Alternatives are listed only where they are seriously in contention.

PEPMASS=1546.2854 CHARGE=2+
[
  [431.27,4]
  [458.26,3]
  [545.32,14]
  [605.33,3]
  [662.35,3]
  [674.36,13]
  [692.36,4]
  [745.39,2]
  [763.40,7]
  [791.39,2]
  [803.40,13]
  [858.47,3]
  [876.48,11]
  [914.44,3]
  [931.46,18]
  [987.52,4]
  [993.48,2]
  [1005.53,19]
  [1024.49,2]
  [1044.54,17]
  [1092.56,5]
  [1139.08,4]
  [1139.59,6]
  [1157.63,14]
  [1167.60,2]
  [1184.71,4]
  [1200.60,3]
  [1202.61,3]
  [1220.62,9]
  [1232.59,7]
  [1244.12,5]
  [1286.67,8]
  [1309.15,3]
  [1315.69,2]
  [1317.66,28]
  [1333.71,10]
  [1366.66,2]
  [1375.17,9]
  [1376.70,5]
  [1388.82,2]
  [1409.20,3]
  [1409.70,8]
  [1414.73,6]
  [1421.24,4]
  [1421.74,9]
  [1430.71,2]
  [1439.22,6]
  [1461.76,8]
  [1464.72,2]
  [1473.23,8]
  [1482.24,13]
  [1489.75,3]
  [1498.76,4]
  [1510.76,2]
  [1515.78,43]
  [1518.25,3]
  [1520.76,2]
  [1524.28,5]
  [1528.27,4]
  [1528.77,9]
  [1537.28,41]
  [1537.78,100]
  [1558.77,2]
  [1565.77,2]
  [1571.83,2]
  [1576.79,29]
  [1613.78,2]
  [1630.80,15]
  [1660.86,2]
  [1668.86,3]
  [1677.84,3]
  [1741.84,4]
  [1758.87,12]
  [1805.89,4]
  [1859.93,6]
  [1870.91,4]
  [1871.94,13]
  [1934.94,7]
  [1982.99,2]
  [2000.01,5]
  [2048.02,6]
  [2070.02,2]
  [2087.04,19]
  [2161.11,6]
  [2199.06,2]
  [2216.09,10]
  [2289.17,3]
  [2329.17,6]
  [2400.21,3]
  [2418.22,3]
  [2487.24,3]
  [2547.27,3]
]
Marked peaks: 431.27: y3, 545.32: y4, 674.36: y5, 803.40: y6, 931.46: y7, 1044.54: y8, 1157.63: y9, 1286.67: y10, 1414.73: y11, 1515.78: y12, 1630.80: y13, 1758.87: y14, 1871.94: y15, 2000.01: y16, 2087.04: y17, 2216.09: y18, 2329.17: y19, 2400.21: y20, 1200.60: y20++, 2487.24: y21, 1244.12: y21++, 1317.66: y22++, 1375.17: y23++, 1439.22: y24++, 1489.75: y25++, 458.26: b4, 605.33: b5, 692.36: b6, 763.40: b7, 876.48: b8, 1005.53: b9, 1092.56: b10, 1220.62: b11, 1333.71: b12, 1461.76: b13, 1576.79: b14, 1677.84: b15, 1805.89: b16, 1934.94: b17, 2048.02: b18, 2161.11: b19, 2289.17: b20, 2418.22: b21, 2547.27: b22, 1409.20: b24++, 1473.23: b25++, 914.44: y7-NH3, 1498.76: y12-NH3, 1613.78: y13-NH3, 1741.84: y14-NH3, 1982.99: y16-NH3, 2070.02: y17-NH3, 2199.06: y18-NH3, 1309.15: y22-NH3++, 1366.66: y23-NH3++, 1430.71: y24-NH3++, 745.39: b7-H2O, 858.47: b8-H2O, 987.52: b9-H2O, 1202.61: b11-H2O, 1315.69: b12-H2O, 1558.77: b14-H2O, 1464.72: b25-NH3++, 1537.28: precursor-H2O++, 1537.78: precursor-NH3++, 1409.70: b24++ isotope
Sequence: LTKDFSALESQLQDTQELLQEENRQK (99%)
Modifications: none | Backbone bonds with an ion: 25 of 25 | Protein match: Myosin-9 (MYH9, P35579) | Protein positions: 1299-1324

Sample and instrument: Organism of origin: Homo sapiens. Sample conditions: strain: HEK293T; material: cells; treatment: control immunoprecipitation. The sample was digested using trypsin. The fragmentation method was HCD.